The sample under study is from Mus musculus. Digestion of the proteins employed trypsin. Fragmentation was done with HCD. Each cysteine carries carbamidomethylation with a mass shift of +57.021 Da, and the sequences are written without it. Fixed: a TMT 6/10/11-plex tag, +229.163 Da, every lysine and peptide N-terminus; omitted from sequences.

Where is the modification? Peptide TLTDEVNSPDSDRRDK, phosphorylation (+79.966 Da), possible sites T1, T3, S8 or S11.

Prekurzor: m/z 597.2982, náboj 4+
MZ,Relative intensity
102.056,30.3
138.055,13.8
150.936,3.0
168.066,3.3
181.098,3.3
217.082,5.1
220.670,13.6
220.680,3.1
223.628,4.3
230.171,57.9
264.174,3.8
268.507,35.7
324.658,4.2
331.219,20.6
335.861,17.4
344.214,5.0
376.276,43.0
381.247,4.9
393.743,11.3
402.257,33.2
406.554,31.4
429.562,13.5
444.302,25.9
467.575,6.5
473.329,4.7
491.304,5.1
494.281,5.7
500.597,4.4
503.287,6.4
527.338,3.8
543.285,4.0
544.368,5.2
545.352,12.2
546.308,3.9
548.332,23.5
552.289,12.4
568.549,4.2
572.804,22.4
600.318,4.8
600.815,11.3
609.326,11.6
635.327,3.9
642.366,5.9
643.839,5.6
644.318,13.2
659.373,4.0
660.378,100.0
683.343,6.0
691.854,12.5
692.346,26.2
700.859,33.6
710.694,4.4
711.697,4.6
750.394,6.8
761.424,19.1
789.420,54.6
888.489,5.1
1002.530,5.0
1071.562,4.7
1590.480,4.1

The location is S8: TLTDEVNS[+79.9663]PDSDRRDK. ion(s): y6+++ at 335.861, y8+++ at 406.554 and y8++ at 609.326 | fits: S8 | does not fit: S11. The evidence from b3 at 545.352, b4 at 660.378 and b5 at 789.420 fits S8 and not T3. Looking at b2 at 444.302, b4 at 660.378 and b5 at 789.420, the match is with S8, not with T1.

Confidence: very likely
Alternatives: TLTDEVNSPDS[+79.9663]DRRDK, long shot
Marked peaks (top candidate):
ion	m/z
E immonium	102.06
int TD	217.08
tag ion	230.17
y4+++	268.51
b1	331.22
y6+++	335.86
y1	376.28
y4-NH3++	393.74
y4++	402.26
y8+++	406.55
b2	444.30
y2	491.30
y6-H2O++	494.28
y6++	503.29
b3-H2O	527.34
b3	545.35
y7-NH3++	552.29
parent-H3PO4++++	572.80
y8-H2O++	600.32
y8-NH3++	600.82
y8++	609.33
b4-H2O	642.37
y9-H3PO4++	643.84
b4	660.38
y10-H3PO4++	700.86
y11-H3PO4++	750.39
a5	761.42
b5	789.42
b6	888.49
b7	1002.53
b8-H3PO4	1071.56